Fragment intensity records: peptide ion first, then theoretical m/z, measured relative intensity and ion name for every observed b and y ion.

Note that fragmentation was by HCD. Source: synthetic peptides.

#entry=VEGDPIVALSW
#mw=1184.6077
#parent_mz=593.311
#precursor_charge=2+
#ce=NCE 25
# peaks
205.097 0.58 [y1]
229.118 0.13 [b2]
292.129 1.00 [y2]
401.167 0.13 [b4]
405.213 0.09 [y3]
476.250 0.15 [y4]
498.219 0.03 [b5]
575.319 0.04 [y5]
611.304 0.20 [b6]
710.372 0.35 [b7]
781.409 0.34 [b8]
785.456 0.05 [y7]
894.493 0.31 [b9]
957.504 0.03 [y9]
981.525 0.18 [b10]
//

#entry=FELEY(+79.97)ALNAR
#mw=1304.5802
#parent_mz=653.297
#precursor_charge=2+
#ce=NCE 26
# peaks
175.119 0.05 [y1]
246.156 0.07 [y2]
277.118 0.66 [b2]
360.199 0.15 [y3]
390.202 0.14 [b3]
458.700 0.08 [y7^2]
473.283 0.12 [y4]
515.242 1.00 [y8^2]
519.245 0.06 [b4]
544.320 0.16 [y5]
579.763 0.04 [y9^2]
762.275 0.03 [b5]
787.350 0.44 [y6]
833.312 0.03 [b6]
916.392 0.42 [y7]
946.396 0.01 [b7]
1029.476 0.64 [y8]
1158.519 0.04 [y9]
//

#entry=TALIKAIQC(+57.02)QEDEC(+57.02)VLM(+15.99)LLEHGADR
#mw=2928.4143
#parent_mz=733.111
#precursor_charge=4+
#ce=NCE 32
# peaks
173.092 0.98 [b2]
175.119 0.39 [y1]
278.135 0.06 [y5^2]
286.176 1.00 [b3]
290.146 0.06 [y2]
361.183 0.06 [y3]
399.199 0.04 [y7^2]
399.260 0.15 [b4]
418.204 0.49 [y4]
420.271 0.05 [b8^2]
455.741 0.07 [y8^2]
477.236 0.04 [y12^3]
500.286 0.08 [b9^2]
527.355 0.04 [b5]
529.258 0.18 [y9^2]
555.263 0.58 [y5]
585.800 0.39 [y10^2]
598.392 0.27 [b6]
628.837 0.06 [b11^2]
635.335 0.22 [y11^2]
684.306 0.57 [y6]
711.476 0.26 [b7]
715.350 0.35 [y12^2]
779.871 0.19 [y13^2]
797.390 0.49 [y7]
837.385 0.35 [y14^2]
839.535 0.26 [b8]
844.394 0.12 [y21^3]
882.089 0.07 [y22^3]
901.906 0.28 [y15^2]
910.474 0.43 [y8]
919.784 0.11 [y23^3]
943.463 0.07 [y24^3]
965.935 0.08 [y16^2]
999.566 0.12 [b9]
1045.951 0.15 [y17^2]
1057.510 0.27 [y9]
1109.980 0.04 [y18^2]
1127.624 0.04 [b10]
1166.522 0.07 [y19^2]
1170.594 0.24 [y10]
1202.041 0.08 [y20^2]
1269.662 0.04 [y11]
//

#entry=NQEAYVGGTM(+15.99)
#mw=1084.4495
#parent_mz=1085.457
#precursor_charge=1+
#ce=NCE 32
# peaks
166.053 0.24 [y1]
243.109 0.66 [b2]
267.101 0.21 [y2]
324.122 0.14 [y3]
372.151 0.62 [b3]
381.144 0.28 [y4]
443.188 1.00 [b4]
480.212 0.38 [y5]
606.252 0.32 [b5]
643.276 0.14 [y6]
705.320 0.07 [b6]
714.313 0.03 [y7]
//

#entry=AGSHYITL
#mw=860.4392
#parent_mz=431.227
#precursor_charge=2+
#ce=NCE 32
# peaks
129.066 0.06 [b2]
132.102 1.00 [y1]
233.150 0.48 [y2]
353.157 0.38 [b4]
365.680 0.03 [b7^2]
516.220 0.88 [b5]
629.304 0.40 [b6]
730.352 0.11 [b7]
//

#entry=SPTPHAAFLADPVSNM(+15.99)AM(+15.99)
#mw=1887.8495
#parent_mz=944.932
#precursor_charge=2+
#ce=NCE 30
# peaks
166.053 0.26 [y1]
185.092 0.08 [b2]
237.090 0.59 [y2]
286.140 0.05 [b3]
383.193 0.03 [b4]
384.126 0.41 [y3]
498.169 0.24 [y4]
520.251 0.11 [b5]
554.775 0.07 [b11^2]
585.201 0.38 [y5]
591.289 0.21 [b6]
603.301 0.05 [b12^2]
652.835 0.08 [b13^2]
662.326 0.32 [b7]
696.351 0.03 [b14^2]
753.373 0.09 [b15^2]
781.322 0.38 [y7]
809.394 0.31 [b8]
826.891 0.16 [b16^2]
862.409 0.04 [b17^2]
896.349 0.05 [y8]
901.416 0.04 [y17^2]
922.478 0.32 [b9]
993.515 0.36 [b10]
1108.542 1.00 [b11]
1205.595 0.10 [b12]
1304.663 0.39 [b13]
1391.695 0.13 [b14]
1505.738 0.08 [b15]
//

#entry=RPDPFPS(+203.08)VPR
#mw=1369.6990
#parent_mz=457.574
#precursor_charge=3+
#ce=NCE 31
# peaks
175.119 0.04 [y1]
254.161 0.13 [b2]
272.172 0.08 [y2]
369.188 1.00 [b3]
371.240 0.01 [y3]
466.241 0.14 [b4]
613.309 0.09 [b5]
758.404 0.06 [y5]
//

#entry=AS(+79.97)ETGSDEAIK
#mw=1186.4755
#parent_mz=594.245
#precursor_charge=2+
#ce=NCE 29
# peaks
147.113 0.25 [y1]
239.043 0.05 [b2]
260.197 0.10 [y2]
331.234 0.09 [y3]
410.706 0.16 [y8^2]
460.277 0.13 [y4]
575.304 0.14 [y5]
662.336 0.26 [y6]
719.357 1.00 [y7]
820.405 0.91 [y8]
949.447 0.06 [y9]
//

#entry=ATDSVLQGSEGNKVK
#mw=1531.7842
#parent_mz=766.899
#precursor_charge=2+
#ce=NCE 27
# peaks
147.113 0.15 [y1]
173.092 0.07 [b2]
246.181 0.11 [y2]
288.119 0.05 [b3]
374.276 0.07 [y3]
375.151 0.18 [b4]
474.219 0.33 [b5]
530.293 0.10 [y10^2]
545.341 0.12 [y5]
579.828 0.09 [y11^2]
587.304 0.20 [b6]
623.344 0.37 [y12^2]
674.383 0.08 [y6]
680.857 0.27 [y13^2]
715.362 0.15 [b7]
731.381 0.07 [y14^2]
761.415 0.12 [y7]
772.384 0.04 [b8]
818.437 0.88 [y8]
946.495 0.61 [y9]
988.458 0.04 [b10]
1059.579 1.00 [y10]
1158.648 0.16 [y11]
1245.680 0.04 [y12]
1287.618 0.05 [b13]
1360.707 0.07 [y13]
1386.686 0.16 [b14]
//

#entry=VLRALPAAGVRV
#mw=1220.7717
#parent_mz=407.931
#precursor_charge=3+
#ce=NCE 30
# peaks
118.086 0.03 [y1]
213.160 0.02 [b2]
220.653 0.02 [b4^2]
251.161 0.03 [y5^2]
274.187 0.06 [y2]
277.195 0.09 [b5^2]
325.721 0.29 [b6^2]
335.206 0.26 [y7^2]
361.240 0.03 [b7^2]
369.261 0.08 [b3]
373.256 0.08 [y3]
430.277 0.73 [y4]
440.298 0.18 [b4]
501.314 1.00 [y5]
505.317 0.06 [y10^2]
553.382 0.93 [b5]
561.859 0.12 [y11^2]
572.352 0.59 [y6]
669.404 0.26 [y7]
721.472 0.30 [b7]
//

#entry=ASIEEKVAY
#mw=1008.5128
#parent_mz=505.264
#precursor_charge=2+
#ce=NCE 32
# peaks
159.076 0.47 [b2]
182.081 1.00 [y1]
253.118 0.34 [y2]
272.160 0.04 [b3]
352.187 0.07 [y3]
401.203 0.10 [b4]
426.229 0.22 [y7^2]
469.745 0.01 [y8^2]
480.282 0.30 [y4]
530.246 0.10 [b5]
609.324 0.58 [y5]
658.341 0.08 [b6]
738.367 0.96 [y6]
757.409 0.28 [b7]
828.446 0.15 [b8]
851.451 0.15 [y7]
938.483 0.05 [y8]
//

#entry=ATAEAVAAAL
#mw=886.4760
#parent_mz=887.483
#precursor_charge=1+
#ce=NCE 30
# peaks
173.092 0.17 [b2]
244.129 0.24 [b3]
373.172 0.65 [b4]
444.209 0.99 [b5]
543.277 0.84 [b6]
614.314 1.00 [b7]
685.352 0.56 [b8]
//

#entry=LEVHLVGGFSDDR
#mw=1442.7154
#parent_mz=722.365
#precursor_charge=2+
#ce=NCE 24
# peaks
175.119 0.17 [y1]
243.134 0.19 [b2]
290.146 0.47 [y2]
342.202 0.04 [b3]
405.173 0.02 [y3]
479.261 0.48 [b4]
492.205 0.06 [y4]
551.767 0.87 [y10^2]
592.345 0.71 [b5]
601.302 0.73 [y11^2]
639.273 0.05 [y5]
665.823 0.08 [y12^2]
691.414 0.58 [b6]
696.295 0.16 [y6]
748.435 0.12 [b7]
753.316 1.00 [y7]
805.457 0.03 [b8]
852.385 0.93 [y8]
952.525 0.04 [b9]
965.469 0.59 [y9]
1102.528 0.17 [y10]
1154.584 0.17 [b11]
1201.596 0.04 [y11]
1269.611 0.06 [b12]
//

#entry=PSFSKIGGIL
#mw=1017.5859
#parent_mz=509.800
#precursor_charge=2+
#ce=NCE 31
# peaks
132.102 0.45 [y1]
185.092 0.61 [b2]
245.186 0.06 [y2]
387.711 0.09 [b8^2]
444.253 0.12 [b9^2]
547.287 0.09 [b5]
600.408 0.14 [y6]
660.372 0.10 [b6]
687.440 0.48 [y7]
774.414 0.27 [b8]
834.508 0.63 [y8]
887.499 0.22 [b9]
921.540 1.00 [y9]
//